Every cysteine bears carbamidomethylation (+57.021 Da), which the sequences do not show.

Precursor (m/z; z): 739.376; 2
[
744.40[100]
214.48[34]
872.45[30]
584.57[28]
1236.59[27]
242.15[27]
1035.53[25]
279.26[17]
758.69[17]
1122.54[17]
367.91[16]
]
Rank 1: LQNSYQPTNK(+72.02)GR
Reliability: 40%
What each peak is: y6 = 744.40, y7 = 872.45, y8 = 1035.53, y9 = 1122.54, y10 = 1236.59, b2 = 242.15

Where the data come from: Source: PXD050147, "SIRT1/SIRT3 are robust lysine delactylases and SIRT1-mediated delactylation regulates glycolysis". Source organism: Homo sapiens. Sample conditions: strain: HepG2; material: cells; health: hepatoblastoma; genotype: SIRT1 knockout; extract: lysine lactylation peptide enrichment (pan anti-Kla). Protein digestion was performed with trypsin. Instrument = Q Exactive HF; fragmentation = HCD.